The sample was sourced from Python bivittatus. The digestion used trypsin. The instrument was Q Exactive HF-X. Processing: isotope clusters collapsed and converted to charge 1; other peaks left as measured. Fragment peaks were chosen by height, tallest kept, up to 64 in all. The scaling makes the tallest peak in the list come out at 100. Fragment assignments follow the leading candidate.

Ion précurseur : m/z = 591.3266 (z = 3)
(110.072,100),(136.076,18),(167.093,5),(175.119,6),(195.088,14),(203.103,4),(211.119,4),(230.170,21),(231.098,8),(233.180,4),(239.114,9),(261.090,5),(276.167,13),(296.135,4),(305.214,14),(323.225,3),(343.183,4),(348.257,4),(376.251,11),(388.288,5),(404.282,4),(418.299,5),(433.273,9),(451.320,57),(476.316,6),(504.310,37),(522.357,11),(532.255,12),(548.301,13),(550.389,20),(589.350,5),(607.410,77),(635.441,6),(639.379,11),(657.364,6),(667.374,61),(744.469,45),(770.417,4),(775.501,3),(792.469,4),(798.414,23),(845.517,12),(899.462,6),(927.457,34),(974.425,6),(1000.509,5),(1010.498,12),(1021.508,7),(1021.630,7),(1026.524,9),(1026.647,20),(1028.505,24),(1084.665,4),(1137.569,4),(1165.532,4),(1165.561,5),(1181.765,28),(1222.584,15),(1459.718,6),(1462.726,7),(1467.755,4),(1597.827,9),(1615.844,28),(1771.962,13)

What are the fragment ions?
110.07 H immonium | 136.08 Y immonium | 167.09 internal-HG-CO | 195.09 internal-HG | 203.10 internal-ET-CO | 211.12 internal-TH-CO | 231.10 internal-ET | 239.11 internal-TH | 261.09 internal-ME | 296.14 internal-THG | 305.21 whole tag | 348.26 a1 | 376.25 b1 | 433.27 b2 | 451.32 y1 | 476.32 a3 | 504.31 b3 | 550.39 y2 | 607.41 y3 | 639.38 a4 | 667.37 b4 | 744.47 y4 | 770.42 a5 | 798.41 b5 | 845.52 y5 | 899.46 a6 | 927.46 b6 | 1000.51 a7 | 1010.50 b7-H2O | 1028.51 b7 | 1137.57 a8 | 1165.56 b8 | 1222.58 b9 | 1771.96 parent

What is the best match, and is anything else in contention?
(+304.21)-AGAYMETHGVK(+304.21) [near certain]

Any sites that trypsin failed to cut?
No missed cleavages.

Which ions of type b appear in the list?
b1, b2, b3, b4, b5, b6, b7, b8 and b9.